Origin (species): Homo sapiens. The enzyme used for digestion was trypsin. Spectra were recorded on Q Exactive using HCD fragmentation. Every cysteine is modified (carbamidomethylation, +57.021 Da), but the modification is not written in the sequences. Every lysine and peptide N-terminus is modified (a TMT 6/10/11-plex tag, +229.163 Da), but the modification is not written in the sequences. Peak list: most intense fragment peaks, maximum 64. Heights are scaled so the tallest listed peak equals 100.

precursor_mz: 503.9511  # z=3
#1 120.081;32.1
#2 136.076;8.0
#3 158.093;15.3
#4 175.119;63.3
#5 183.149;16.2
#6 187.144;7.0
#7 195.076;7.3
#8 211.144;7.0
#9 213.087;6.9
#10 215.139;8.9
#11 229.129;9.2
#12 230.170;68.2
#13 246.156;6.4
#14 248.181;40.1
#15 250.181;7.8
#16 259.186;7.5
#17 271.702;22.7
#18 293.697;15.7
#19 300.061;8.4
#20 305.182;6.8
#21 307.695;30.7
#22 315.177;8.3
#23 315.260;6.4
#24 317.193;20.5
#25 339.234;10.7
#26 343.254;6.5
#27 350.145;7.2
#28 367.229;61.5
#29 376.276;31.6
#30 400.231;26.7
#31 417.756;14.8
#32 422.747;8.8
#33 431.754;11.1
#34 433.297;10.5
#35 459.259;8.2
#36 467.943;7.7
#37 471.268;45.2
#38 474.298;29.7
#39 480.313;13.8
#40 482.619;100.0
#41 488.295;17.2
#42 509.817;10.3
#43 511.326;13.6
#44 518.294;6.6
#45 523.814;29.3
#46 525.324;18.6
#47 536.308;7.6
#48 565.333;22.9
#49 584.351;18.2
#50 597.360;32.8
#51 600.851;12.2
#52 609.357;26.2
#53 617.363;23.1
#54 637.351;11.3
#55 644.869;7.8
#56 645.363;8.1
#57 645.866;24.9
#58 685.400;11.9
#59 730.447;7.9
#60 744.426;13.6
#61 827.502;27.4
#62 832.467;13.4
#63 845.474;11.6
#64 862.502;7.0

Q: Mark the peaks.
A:
| m/z | ion |
|---|---|
| 120.081 | imm. F |
| 158.093 | y1-NH3 |
| 175.119 | y1 |
| 229.129 | y2-NH3 |
| 230.170 | tag ion |
| 246.156 | y2 |
| 250.181 | b2^2 |
| 307.695 | b3^2 |
| 315.260 | a1 |
| 317.193 | y3 |
| 343.254 | b1 |
| 400.231 | y4-CH4SO |
| 422.747 | b5-H2O^2 |
| 431.754 | b5^2 |
| 471.268 | y5-CH4SO |
| 482.619 | p-CH4SO^3 |
| 488.295 | b6^2 |
| 523.814 | b7^2 |
| 584.351 | y6-CH4SO |
| 597.360 | b3-NH3 |
| 685.400 | y7-CH4SO |
| 744.426 | b4-NH3 |
| 832.467 | y8-CH4SO |
| 845.474 | b5-NH3 |
| 862.502 | b5 |

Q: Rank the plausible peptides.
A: LRDFTLAM[+15.9949]AAR
Estimated probability: 0.99